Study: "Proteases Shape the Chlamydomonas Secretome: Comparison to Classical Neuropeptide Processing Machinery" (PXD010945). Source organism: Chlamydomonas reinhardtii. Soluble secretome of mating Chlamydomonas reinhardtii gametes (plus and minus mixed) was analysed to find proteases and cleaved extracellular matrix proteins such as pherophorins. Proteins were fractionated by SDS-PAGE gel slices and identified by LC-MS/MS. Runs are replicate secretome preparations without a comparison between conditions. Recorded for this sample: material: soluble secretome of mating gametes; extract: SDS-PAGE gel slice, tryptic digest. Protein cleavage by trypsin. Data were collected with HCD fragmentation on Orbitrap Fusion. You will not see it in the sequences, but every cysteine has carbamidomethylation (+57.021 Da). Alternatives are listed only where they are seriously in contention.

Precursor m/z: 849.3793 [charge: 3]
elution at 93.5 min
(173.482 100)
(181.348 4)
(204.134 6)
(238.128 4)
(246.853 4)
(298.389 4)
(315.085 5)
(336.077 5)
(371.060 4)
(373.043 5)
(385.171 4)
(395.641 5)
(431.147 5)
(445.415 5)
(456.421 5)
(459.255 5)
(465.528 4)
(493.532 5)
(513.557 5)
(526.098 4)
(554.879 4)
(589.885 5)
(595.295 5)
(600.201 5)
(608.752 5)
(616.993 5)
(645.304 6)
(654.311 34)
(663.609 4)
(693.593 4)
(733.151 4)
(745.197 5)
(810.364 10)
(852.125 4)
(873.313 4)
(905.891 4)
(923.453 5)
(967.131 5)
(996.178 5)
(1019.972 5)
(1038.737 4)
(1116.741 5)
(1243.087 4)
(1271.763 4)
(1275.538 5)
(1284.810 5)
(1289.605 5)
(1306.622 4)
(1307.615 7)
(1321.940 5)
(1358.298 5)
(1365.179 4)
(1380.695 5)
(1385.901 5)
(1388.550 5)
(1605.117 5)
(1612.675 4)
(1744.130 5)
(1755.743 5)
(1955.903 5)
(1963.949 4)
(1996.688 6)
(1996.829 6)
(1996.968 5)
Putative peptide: GLCSNFLCDATPGTEISM(diox)TGPTGK (40%)
Peak annotations: 204.134 = y2, 459.255 = y5, 645.304 = y13-18^2, 654.311 = y13^2, 810.364 = y8, 923.453 = y9, 1289.605 = y13-18, 1307.615 = y13